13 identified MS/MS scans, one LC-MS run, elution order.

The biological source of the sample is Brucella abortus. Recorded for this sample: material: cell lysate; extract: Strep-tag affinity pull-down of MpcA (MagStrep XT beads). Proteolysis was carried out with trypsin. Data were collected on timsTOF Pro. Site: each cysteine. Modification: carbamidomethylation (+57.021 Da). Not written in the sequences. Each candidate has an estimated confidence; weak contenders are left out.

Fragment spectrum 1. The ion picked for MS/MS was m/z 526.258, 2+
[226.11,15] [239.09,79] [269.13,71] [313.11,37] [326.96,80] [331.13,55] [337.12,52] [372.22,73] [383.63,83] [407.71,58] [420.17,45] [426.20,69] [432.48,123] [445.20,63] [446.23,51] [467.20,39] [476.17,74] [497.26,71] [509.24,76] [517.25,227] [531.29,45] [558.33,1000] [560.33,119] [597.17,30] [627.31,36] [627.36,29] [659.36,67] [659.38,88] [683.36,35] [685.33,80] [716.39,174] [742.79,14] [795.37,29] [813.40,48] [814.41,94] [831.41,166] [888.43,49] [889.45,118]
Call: YGDGTPAKDK
Confidence in the match: 0.99
Share of listed intensity explained: 52%
Cleavages seen: 5 of 9
Protein match: PepSY domain-containing protein (BruAb1_1622, Q57BP2)
Position in protein: 90-99
Species: Brucella abortus
Fragment annotation:
558.33	y_5
659.38	y_6
716.39	y_7
831.41	y_8
888.43	y_9
372.22	y_3-H2O
813.40	y_8-H2O
476.17	b_5-H2O
517.25	prec-H2O 2+

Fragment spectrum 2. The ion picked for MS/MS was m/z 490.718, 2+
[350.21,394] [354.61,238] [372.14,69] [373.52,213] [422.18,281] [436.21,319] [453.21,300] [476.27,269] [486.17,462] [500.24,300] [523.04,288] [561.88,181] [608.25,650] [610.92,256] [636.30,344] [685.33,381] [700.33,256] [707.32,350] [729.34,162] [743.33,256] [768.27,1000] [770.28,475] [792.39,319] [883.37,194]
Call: VICGECRS
Confidence in the match: 0.90
Share of listed intensity explained: 24%
Cleavages seen: 3 of 7
Protein match: DUF192 domain-containing protein (BruAb1_1267, Q57CM9)
Position in protein: 152-159
Species: Brucella abortus
Fragment annotation:
422.18	y_3
608.25	y_5
768.27	y_6

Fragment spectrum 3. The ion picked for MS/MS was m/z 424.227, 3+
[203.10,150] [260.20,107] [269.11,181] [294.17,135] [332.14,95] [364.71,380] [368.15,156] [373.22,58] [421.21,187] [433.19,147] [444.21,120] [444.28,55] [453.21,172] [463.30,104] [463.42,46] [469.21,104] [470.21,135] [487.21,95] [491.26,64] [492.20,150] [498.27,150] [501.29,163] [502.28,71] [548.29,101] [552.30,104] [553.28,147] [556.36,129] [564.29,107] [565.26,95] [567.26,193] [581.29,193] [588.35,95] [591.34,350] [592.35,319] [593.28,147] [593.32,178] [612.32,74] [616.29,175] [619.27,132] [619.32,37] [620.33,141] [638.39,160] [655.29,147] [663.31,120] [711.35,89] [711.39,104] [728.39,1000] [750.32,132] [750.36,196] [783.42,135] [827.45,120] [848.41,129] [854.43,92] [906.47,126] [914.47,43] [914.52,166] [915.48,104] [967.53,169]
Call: EAGVSVHETTLK
Confidence in the match: 0.90
Share of listed intensity explained: 20%
Cleavages seen: 4 of 11
Protein match: Probable branched-chain-amino-acid aminotransferase (BruAb2_0559, Q578F8)
Position in protein: 224-235
Species: Brucella abortus
Fragment annotation:
260.20	y_2
591.34	y_5
728.39	y_6
827.45	y_7
444.21	b_5
444.28	y_4-H2O

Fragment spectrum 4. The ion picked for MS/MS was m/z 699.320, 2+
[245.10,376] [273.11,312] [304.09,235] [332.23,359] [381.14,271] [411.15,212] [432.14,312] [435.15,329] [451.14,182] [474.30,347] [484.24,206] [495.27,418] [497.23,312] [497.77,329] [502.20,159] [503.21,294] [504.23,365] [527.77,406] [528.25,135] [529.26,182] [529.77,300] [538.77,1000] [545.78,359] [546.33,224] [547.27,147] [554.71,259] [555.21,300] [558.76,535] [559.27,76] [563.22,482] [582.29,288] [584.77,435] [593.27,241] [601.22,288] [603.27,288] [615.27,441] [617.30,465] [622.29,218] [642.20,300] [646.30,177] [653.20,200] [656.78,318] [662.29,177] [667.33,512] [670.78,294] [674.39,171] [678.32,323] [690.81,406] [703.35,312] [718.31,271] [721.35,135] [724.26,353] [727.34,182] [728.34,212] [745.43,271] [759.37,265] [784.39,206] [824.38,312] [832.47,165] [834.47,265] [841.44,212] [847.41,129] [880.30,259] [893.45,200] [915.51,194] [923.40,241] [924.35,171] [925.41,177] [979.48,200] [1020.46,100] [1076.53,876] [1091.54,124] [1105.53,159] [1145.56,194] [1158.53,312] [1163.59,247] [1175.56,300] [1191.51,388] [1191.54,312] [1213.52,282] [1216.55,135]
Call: SM[Oxidation]SPM[Oxidation]SAEATVVR
Confidence in the match: 0.99
Share of listed intensity explained: 27%
Cleavages seen: 7 of 12
Protein match: Lon protease (lon, P0C113)
Position in protein: 291-303
Species: Brucella abortus
Fragment annotation:
474.30	y_4
674.39	y_6
745.43	y_7
832.47	y_8
979.48	y_9
1076.53	y_10
538.77	y_10 2+
1163.59	y_11
582.29	y_11 2+
724.26	b_7
924.35	b_9
529.77	y_10-H2O 2+
1145.56	y_11-H2O
304.09	b_3-H2O
502.20	b_5-CH4SO
667.33	prec-CH4SO 2+
690.81	prec-NH3 2+
435.15	int M[Oxidation]SAE

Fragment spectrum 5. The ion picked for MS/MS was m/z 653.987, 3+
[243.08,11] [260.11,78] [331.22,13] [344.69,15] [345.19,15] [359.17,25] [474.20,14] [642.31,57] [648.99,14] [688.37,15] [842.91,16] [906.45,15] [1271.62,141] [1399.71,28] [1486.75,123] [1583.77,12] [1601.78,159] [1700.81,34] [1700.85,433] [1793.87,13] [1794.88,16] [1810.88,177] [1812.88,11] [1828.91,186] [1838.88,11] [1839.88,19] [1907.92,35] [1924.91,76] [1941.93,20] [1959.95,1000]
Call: MQVDSKPEELDEIDRR
Confidence in the match: 0.99
Share of listed intensity explained: 88%
Cleavages seen: 8 of 15
Protein match: Chaperone protein ClpB (clpB, Q57B27)
Position in protein: 404-419
Species: Brucella abortus
Fragment annotation:
331.22	y_2
688.37	y_5
344.69	y_5 2+
1271.62	y_10
1399.71	y_11
1486.75	y_12
1601.78	y_13
1700.85	y_14
1828.91	y_15
260.11	b_2
359.17	b_3
474.20	b_4
1583.77	y_13-H2O
1810.88	y_15-H2O
906.45	y_15-NH3 2+
243.08	b_2-NH3
1959.95	prec

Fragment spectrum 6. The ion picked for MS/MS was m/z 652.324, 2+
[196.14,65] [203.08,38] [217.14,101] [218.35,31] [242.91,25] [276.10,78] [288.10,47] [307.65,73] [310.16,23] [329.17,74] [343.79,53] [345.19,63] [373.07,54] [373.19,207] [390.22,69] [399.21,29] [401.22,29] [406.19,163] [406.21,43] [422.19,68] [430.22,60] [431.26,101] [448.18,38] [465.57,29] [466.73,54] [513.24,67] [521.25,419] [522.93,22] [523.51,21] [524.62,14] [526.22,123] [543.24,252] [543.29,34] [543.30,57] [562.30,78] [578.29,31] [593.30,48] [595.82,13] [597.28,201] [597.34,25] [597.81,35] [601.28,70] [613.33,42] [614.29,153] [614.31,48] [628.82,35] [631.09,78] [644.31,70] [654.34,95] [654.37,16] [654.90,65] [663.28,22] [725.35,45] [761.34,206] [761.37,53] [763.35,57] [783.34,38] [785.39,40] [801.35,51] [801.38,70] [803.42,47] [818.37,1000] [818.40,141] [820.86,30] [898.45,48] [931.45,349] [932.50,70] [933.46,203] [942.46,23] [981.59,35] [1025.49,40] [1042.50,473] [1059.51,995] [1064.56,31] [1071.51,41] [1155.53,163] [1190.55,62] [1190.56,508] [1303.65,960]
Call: IMQLGFAHACR
Confidence in the match: 0.99
Share of listed intensity explained: 46%
Cleavages seen: 8 of 10
Protein match: DNA-directed RNA polymerase subunit beta' (rpoC, Q57CP9)
Position in protein: 624-634
Species: Brucella abortus
Fragment annotation:
406.19	y_3
543.24	y_4
614.29	y_5
307.65	y_5 2+
761.34	y_6
818.37	y_7
931.45	y_8
1059.51	y_9
1190.55	y_10
373.19	b_3
543.29	b_5
898.45	b_8
526.22	y_4-NH3
801.35	y_7-NH3
1042.50	y_9-NH3
217.14	a_2
345.19	a_3

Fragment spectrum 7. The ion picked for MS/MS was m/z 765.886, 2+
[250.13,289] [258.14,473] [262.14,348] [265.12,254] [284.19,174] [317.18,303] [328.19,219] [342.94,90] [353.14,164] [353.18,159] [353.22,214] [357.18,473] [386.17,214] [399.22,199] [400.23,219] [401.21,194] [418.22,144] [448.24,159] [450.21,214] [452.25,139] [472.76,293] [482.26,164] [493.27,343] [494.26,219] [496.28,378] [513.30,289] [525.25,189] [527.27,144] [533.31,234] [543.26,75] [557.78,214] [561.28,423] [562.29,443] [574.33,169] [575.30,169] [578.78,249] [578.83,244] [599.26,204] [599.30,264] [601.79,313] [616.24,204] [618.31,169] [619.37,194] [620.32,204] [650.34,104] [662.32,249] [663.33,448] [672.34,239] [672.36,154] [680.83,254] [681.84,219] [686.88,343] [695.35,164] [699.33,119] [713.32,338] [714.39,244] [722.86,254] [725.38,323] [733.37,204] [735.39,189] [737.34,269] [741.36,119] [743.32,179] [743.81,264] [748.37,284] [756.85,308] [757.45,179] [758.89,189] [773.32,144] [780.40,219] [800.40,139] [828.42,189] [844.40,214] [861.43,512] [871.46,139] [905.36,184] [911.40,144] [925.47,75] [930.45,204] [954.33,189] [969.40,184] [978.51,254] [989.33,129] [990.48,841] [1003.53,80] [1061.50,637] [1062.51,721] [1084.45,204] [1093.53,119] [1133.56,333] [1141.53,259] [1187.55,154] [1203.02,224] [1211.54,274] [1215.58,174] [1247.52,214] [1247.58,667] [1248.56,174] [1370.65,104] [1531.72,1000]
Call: AVLDAAEQATLEGDK
Confidence in the match: 0.99
Share of listed intensity explained: 22%
Cleavages seen: 9 of 14
Protein match: Transcriptional regulator, GntR family (BruAb1_1703, Q57BG2)
Position in protein: 112-126
Species: Brucella abortus
Fragment annotation:
262.14	y_2
561.28	y_5
733.37	y_7
861.43	y_8
990.48	y_9
1061.50	y_10
1247.58	y_12
680.83	y_13 2+
399.22	b_4
844.40	y_8-NH3
557.78	y_11-H2O 2+
452.25	b_5-H2O
780.40	b_8-H2O
1062.51	y_10 iso1

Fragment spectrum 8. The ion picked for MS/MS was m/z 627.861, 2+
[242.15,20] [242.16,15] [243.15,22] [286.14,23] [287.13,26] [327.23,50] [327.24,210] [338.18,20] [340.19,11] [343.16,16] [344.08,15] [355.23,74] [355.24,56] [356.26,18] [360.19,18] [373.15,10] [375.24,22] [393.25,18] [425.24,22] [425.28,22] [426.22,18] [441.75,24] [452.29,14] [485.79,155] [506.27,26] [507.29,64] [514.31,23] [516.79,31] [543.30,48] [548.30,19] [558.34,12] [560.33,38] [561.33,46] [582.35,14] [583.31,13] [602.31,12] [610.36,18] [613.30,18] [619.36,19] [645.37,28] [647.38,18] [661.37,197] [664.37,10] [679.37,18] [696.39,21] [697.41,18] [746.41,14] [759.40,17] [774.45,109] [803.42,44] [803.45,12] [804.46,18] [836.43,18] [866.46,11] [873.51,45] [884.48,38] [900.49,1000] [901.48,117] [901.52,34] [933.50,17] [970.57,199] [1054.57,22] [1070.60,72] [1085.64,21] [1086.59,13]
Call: LAGLPGTSVNGLR
Confidence in the match: 0.99
Share of listed intensity explained: 45%
Cleavages seen: 7 of 12
Protein match: phosphoglucomutase (alpha-D-glucose-1,6-bisphosphate-dependent) (pgm, Q57FV8)
Position in protein: 436-448
Species: Brucella abortus
Fragment annotation:
558.34	y_5
645.37	y_6
746.41	y_7
900.49	y_9
507.29	y_10 2+
1070.60	y_11
242.15	b_3
355.24	b_4
452.29	b_5
610.36	b_7
441.75	y_9-H2O 2+
327.24	a_4
343.16	int PGTS
Likely interfering peptide: GLDPVITGQLSR, 2+, precursor 628.35. Ions: b_3 286.14, y_3 375.24, y_6 661.37, b_7 696.39, y_7 774.45, y_8 873.51, y_9 970.57

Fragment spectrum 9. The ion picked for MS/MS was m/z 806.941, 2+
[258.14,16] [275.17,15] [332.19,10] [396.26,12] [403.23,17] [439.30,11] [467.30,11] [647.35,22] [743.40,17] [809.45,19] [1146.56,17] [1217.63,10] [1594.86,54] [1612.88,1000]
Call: KPAVAAEDLAMIAGQK
Confidence in the match: 0.90
Share of listed intensity explained: 93%
Cleavages seen: 6 of 15
Protein match: Large ribosomal subunit protein uL5 (rplE, Q57CS0)
Position in protein: 55-70
Species: Brucella abortus
Fragment annotation:
275.17	y_2
332.19	y_3
403.23	y_4
647.35	y_6
1146.56	y_11
1217.63	y_12
396.26	b_4
467.30	b_5
258.14	y_2-NH3
439.30	a_5
1612.88	prec

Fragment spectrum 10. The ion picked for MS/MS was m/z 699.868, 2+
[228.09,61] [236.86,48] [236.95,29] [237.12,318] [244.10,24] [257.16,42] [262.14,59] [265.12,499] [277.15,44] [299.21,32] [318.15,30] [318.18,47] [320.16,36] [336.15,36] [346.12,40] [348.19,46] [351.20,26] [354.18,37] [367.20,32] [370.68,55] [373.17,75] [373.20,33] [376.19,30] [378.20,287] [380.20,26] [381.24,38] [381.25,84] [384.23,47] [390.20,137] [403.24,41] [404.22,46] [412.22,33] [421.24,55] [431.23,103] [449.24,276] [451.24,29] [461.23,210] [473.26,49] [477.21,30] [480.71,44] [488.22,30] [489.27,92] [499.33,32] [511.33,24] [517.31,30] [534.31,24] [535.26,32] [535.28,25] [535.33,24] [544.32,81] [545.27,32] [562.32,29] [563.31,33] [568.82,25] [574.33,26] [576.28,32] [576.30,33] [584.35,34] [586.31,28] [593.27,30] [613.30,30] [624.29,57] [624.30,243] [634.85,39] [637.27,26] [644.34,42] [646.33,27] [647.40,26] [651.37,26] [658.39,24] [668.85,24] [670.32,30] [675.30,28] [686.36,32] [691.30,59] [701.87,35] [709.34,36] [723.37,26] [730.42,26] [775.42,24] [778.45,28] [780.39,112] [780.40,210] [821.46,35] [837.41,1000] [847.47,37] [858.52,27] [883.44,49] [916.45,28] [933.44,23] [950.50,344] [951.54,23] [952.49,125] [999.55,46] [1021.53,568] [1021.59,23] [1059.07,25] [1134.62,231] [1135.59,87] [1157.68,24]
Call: TYLALGGVYAQDK
Confidence in the match: 0.99
Share of listed intensity explained: 61%
Cleavages seen: 10 of 12
Protein match: TPR domain protein (BruAb1_0425, Q57EW3)
Position in protein: 388-400
Species: Brucella abortus
Fragment annotation:
262.14	y_2
390.20	y_3
461.23	y_4
624.30	y_5
723.37	y_6
780.39	y_7
837.41	y_8
950.50	y_9
1021.53	y_10
1134.62	y_11
265.12	b_2
378.20	b_3
449.24	b_4
562.32	b_5
775.42	b_8
373.17	y_3-NH3
431.23	b_4-H2O
544.32	b_5-H2O
237.12	a_2
421.24	a_4
277.15	int YL
320.16	int GVY
348.19	int YLA

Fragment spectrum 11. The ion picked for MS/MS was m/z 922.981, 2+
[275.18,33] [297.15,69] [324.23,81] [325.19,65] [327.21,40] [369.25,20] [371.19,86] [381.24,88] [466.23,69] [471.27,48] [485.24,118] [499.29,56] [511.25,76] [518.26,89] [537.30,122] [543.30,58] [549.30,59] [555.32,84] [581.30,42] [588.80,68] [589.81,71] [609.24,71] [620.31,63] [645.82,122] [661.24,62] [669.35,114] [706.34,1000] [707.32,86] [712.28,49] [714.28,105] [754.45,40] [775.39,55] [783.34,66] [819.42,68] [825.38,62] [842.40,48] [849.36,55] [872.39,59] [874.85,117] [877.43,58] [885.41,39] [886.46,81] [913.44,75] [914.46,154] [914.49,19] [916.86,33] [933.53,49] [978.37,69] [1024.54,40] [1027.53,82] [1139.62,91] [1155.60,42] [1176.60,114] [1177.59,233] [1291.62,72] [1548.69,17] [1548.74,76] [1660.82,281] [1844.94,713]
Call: LAIAADNPM[Oxidation]LLSTQDAGK
Confidence in the match: 0.99
Share of listed intensity explained: 55%
Cleavages seen: 9 of 17
Protein match: PepS, aminopeptidase (pepS, Q57AB6)
Position in protein: 106-123
Species: Brucella abortus
Fragment annotation:
275.18	y_3
518.26	y_5
706.34	y_7
819.42	y_8
1176.60	y_11
588.80	y_11 2+
645.82	y_12 2+
1660.82	y_16
369.25	b_4
555.32	b_6
669.35	b_7
913.44	b_9
1139.62	b_11
914.49	y_9-H2O
537.30	b_6-H2O
914.46	prec-NH3 2+
1844.94	prec
327.21	int AIAA
371.19	int IAAD
471.27	int PM[Oxidation]LL

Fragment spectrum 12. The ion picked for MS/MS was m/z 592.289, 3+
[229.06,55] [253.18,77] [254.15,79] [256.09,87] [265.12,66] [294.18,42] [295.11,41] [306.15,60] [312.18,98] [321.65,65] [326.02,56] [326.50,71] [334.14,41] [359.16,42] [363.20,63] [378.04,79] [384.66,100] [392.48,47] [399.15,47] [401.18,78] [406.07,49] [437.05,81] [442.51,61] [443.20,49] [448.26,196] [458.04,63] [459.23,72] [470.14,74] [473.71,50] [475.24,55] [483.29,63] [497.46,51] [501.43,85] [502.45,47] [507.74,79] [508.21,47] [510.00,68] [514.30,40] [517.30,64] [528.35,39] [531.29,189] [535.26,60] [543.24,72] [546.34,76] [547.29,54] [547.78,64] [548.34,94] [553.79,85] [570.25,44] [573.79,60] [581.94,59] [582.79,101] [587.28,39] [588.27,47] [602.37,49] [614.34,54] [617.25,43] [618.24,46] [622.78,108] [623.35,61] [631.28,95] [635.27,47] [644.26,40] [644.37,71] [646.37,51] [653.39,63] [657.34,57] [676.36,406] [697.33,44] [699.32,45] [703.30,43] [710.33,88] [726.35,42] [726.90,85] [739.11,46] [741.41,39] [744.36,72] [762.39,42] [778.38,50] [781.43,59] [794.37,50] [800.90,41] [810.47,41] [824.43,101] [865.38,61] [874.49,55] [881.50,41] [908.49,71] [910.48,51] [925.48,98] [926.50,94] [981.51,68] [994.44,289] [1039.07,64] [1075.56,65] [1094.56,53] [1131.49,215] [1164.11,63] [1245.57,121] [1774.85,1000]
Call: RPDDFYAEHLLQDR
Confidence in the match: 0.90
Share of listed intensity explained: 28%
Cleavages seen: 6 of 13
Protein match: Acetyltransferase, GNAT family (BruAb1_1881, Q57AZ1)
Position in protein: 38-51
Species: Brucella abortus
Fragment annotation:
531.29	y_4
644.37	y_5
781.43	y_6
910.48	y_7
981.51	y_8
631.28	b_5
865.38	b_7
994.44	b_8
1131.49	b_9
622.78	b_10 2+
401.18	y_3-NH3
1774.85	prec
Likely interfering peptide: AGETFEVGPFK, 2+, precursor 591.29. Ions: b_4 359.16, y_4 448.26, b_6 635.27, y_6 676.36

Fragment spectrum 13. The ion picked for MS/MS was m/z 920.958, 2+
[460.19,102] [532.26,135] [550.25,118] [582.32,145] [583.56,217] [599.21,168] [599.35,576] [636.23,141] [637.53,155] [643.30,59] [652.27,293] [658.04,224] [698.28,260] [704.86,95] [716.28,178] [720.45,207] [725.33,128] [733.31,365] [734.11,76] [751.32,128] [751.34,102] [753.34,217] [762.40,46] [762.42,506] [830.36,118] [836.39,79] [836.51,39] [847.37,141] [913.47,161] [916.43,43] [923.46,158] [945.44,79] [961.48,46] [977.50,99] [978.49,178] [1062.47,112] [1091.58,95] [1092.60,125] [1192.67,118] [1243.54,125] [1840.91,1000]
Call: SNGYETVLSQYPDLVR
Confidence in the match: 0.90
Share of listed intensity explained: 46%
Cleavages seen: 5 of 15
Protein match: RbsB-2, ribose ABC transporter, periplasmic D-ribose-binding protein (rbsB-2, Q578Y0)
Position in protein: 168-183
Species: Brucella abortus
Fragment annotation:
599.35	y_5
762.42	y_6
977.50	y_8
652.27	b_6
751.32	b_7
582.32	y_5-NH3
733.31	b_7-H2O
847.37	b_8-NH3
1062.47	b_10-NH3
1840.91	prec